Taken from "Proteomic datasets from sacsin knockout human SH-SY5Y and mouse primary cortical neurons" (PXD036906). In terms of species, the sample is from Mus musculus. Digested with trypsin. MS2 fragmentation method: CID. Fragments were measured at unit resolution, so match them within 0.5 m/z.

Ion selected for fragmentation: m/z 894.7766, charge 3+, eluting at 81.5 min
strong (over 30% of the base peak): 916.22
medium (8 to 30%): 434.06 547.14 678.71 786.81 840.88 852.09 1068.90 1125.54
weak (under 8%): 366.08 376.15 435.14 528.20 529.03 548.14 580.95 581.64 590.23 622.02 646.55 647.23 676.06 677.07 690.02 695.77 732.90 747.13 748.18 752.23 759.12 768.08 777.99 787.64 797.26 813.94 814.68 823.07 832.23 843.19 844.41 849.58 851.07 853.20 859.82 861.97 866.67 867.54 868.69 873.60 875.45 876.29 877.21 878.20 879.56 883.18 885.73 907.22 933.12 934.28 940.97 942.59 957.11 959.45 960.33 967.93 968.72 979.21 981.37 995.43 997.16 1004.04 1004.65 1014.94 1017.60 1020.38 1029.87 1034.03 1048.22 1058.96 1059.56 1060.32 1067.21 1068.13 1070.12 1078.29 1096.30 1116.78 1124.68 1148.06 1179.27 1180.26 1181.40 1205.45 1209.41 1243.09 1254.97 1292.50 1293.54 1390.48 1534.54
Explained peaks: 434.06 y3+ +C[Carbamidomethyl]VR | 547.14 y4+ +I | 676.06 y5+ +E | 747.13 y6+ +A | 1020.38 y9+ +SGE | 1390.48 y12+ +NQQ | 695.77 y12++ | 852.09 y15++ +SII | 916.22 y16++ +Q | 979.21 b6+ | 1292.50 b9+ +SII | 875.45 b13++ | 1068.90 b17++ | 1125.54 b18++ +I | 435.14 y3+ M+1 | 548.14 y4+ M+1 | 677.07 y5+ M+1 | 748.18 y6+ M+1
Hits:
1) [TMT6plex]-TYEEVQSIINQQSGEAEIC[Carbamidomethyl]VR | 99%
Chemical formula: C110[13C]4H185N30[15N]O41S
Calculated monoisotopic mass: 2681.3169 Da
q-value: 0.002
Protein match: Protein piccolo (Pclo, Q9QYX7)
Protein positions: 4495-4515
Measured neutral mass: 2681.308 Da